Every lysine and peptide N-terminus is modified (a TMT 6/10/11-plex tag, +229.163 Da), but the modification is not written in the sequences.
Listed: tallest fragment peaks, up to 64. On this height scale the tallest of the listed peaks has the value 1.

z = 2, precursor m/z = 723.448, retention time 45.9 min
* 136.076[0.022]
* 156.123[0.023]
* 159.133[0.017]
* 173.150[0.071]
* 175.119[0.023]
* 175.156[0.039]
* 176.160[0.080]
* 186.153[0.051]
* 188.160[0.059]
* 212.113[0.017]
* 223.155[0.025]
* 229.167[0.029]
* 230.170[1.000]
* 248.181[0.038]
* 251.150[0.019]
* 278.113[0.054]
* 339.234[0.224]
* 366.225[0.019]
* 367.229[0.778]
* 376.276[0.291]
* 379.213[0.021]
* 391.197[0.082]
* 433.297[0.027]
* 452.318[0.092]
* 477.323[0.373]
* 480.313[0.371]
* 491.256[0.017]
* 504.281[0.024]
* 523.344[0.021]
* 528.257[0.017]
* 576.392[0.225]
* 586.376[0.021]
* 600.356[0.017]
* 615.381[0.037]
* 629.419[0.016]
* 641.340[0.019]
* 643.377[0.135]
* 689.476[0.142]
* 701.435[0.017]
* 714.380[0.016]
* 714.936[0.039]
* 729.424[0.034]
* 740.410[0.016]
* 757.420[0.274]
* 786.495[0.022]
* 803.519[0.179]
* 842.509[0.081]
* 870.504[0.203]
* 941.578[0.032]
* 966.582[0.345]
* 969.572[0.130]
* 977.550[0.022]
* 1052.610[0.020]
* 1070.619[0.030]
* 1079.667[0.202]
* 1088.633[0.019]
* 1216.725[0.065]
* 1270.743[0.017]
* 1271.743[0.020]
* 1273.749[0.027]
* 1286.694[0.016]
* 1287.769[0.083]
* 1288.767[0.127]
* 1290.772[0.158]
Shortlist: {"HIYNLVTK": 0.99}
Monoisotopic mass: 1444.8808 Da
Bond coverage: 7 of 7
Neutral mass: 1444.881 Da
Residues whose order the peaks leave open: none
Ions assigned: y1 = 376.276, y2 = 477.323, y3 = 576.392, y4 = 689.476, y5 = 803.519, y6 = 966.582, y7 = 1079.667, b1 = 367.229, b2 = 480.313, b3 = 643.377, b4 = 757.420, b4++ = 379.213, b5 = 870.504, b6 = 969.572, b7 = 1070.619, y5-NH3 = 786.495, b7-H2O = 1052.610, a1 = 339.234, a2 = 452.318, a3 = 615.381, a4 = 729.424, a5 = 842.509, a6 = 941.578, precursor-NH3++ = 714.936, internal YN = 278.113, internal IYN = 391.197, internal IYNL = 504.281, imm(Y) = 136.076, cleaved tag = 230.170

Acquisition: The sample material stems from Drosophila melanogaster. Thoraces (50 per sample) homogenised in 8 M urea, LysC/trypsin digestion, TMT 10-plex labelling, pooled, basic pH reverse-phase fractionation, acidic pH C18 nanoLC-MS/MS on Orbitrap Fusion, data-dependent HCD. Sample conditions: run type: fraction series; strain: w1118; material: thorax (skeletal muscle), male; mixed conditions: age 1 week and 8 weeks; fraction: 11. The proteins were cleaved with trypsin. Instrument: Orbitrap Fusion; fragmentation: HCD.